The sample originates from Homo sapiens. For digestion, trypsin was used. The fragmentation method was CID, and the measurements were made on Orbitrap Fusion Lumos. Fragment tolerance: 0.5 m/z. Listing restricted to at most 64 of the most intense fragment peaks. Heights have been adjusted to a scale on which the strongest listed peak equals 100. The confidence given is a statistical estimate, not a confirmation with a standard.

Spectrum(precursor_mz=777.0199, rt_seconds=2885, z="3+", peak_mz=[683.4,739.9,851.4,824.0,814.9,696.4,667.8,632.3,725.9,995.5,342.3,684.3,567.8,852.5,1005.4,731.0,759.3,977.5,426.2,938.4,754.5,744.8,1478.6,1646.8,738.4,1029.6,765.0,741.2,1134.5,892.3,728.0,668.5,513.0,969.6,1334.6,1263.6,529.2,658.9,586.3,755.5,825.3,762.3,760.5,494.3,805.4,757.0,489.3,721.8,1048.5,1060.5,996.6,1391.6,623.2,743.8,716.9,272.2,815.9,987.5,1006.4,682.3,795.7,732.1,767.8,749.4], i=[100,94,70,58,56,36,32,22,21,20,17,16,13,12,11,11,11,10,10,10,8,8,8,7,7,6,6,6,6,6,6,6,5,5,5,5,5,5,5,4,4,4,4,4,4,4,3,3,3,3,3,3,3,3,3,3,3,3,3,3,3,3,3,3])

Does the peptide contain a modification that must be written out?
Yes, record a TMT 6/10/11-plex tag on the N-terminus and carbamidomethylation on C18.

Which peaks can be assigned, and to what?
272.2 [y2 +PR] | 529.2 [y4 +PC(cam)] | 586.3 [y5 +G] | 683.4 [y6 +P] | 342.3 [y6++] | 851.4 [y8 +PA] | 426.2 [y8++] | 938.4 [y9 +S] | 995.5 [y10 +G] | 805.4 [b5] | 892.3 [b6 +S] | 1005.4 [b7 +L] | 1134.5 [b8 +E] | 567.8 [b8++] | 1263.6 [b9 +E] | 632.3 [b9++] | 1334.6 [b10 +A] | 667.8 [b10++] | 1391.6 [b11 +G] | 696.4 [b11++] | 1478.6 [b12 +S] | 739.9 [b12++] | 1646.8 [b14 +PA] | 824.0 [b14++] | 1029.6 [b18++] | 489.3 [y10-H2O++] | 1048.5 [y11-H2O] | 987.5 [b7-H2O] | 658.9 [b10-H2O++] | 731.0 [b12-H2O++] | 814.9 [b14-H2O++] | 754.5 [y7 or y15-NH3++] | 977.5 [a7 or y10-H2O] | 684.3 [y6 isotope] | 852.5 [y8 isotope] | 996.6 [y10 isotope] | 1006.4 [b7 isotope]

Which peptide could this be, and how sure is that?
- (tmt)-SEDEDSLEEAGSPAPGPC(cam)PR | confident, 99%

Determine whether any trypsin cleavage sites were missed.
Missed sites: 0.

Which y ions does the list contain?
y2, y4, y5, y6, y8, y9 and y10.

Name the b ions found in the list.
b5, b6, b7, b8, b9, b10, b11, b12, b14 and b18.

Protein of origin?
Kelch domain-containing protein 4 (KLHDC4, Q8TBB5), residues 413 to 432.